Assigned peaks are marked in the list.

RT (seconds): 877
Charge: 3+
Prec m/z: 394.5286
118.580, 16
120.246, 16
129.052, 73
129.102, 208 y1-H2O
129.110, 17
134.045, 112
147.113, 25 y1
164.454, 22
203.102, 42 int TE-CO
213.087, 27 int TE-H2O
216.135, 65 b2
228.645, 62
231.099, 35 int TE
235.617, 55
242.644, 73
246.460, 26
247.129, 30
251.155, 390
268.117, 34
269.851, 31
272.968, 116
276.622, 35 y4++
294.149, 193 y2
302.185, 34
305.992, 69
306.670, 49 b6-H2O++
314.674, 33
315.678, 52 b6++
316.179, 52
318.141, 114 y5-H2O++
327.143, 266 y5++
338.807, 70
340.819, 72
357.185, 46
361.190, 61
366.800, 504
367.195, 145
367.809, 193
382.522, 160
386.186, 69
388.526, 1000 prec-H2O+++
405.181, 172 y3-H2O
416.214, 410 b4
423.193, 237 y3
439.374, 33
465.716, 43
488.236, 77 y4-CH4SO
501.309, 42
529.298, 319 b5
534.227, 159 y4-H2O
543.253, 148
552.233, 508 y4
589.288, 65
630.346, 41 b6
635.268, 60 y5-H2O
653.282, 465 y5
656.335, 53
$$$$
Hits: {"SKEALTEEM(+15.99)K": "confident, 99%"}
PTMs: oxidation on M9
Molecular formula: C48H84N12O20S
Monoisotopic mass: 1180.5646 Da
Bond coverage: 7 of 9
Organism: Homo sapiens
Precursor neutral mass: 1180.564 Da
Order not shown by the fragments: S1-K2, E3-A4

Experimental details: Sample: Homo sapiens. Digestion: trypsin. Method used for fragmentation: HCD.